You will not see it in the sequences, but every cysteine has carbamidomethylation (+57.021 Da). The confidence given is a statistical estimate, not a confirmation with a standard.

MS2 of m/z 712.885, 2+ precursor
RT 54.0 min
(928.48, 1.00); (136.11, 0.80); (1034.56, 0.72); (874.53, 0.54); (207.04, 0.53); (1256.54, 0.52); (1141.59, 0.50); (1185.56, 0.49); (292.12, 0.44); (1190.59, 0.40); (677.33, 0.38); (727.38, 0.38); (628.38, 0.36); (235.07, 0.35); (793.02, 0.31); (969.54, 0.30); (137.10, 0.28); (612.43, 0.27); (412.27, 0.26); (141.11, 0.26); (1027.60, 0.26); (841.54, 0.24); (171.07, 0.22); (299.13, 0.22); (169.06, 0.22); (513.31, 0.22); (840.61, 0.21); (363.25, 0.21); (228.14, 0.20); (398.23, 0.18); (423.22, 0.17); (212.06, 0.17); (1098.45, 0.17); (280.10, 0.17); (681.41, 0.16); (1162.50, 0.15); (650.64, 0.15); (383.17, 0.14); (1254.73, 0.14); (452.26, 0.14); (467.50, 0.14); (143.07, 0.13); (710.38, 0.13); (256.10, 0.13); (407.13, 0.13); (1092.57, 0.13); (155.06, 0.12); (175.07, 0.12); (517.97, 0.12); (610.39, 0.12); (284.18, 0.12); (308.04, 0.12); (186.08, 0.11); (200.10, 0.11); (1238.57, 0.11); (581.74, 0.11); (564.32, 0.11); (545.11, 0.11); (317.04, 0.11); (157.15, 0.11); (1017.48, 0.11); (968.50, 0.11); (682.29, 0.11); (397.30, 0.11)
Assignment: VALNVSCANLLDK(+8.01)
Certainty: 0.99
Modifications: a heavy SILAC label on K13; Elemental formula: C54[13C]6H105N15[15N]2O20S; Matched intensity: 24%; Bonds covered: 9 of 12; Taxon: Homo sapiens
Peak assignments: a2+ at 143.07, y1+ at 155.06, b2+ at 171.07, b3+ at 284.18, y3+ at 383.17, b4+ at 398.23, y5+ at 610.39, y6+ at 681.41, b7-NH3+ at 727.38, y7+ at 841.54, y8+ at 928.48, y9+ at 1027.60, y10+ at 1141.59, y11+ at 1254.73

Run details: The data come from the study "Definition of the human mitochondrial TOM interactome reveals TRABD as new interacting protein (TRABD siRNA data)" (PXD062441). Biological source: Homo sapiens. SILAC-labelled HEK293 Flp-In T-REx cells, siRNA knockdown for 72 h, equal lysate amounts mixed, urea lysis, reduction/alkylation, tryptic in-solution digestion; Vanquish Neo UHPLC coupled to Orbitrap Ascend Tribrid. Sample conditions: strain: HEK293 Flp-In T-REx; material: whole cell lysate; medium: SILAC DMEM high glucose with 10% dialyzed FBS; time: 72 h after siRNA transfection; silac mix: TRABD siRNA versus non-targeting siRNA. The enzyme used for digestion was trypsin. The mass spectrometer used was Orbitrap Ascend, with HCD as the fragmentation method. The fragment scans are low resolution (about ±0.5 m/z).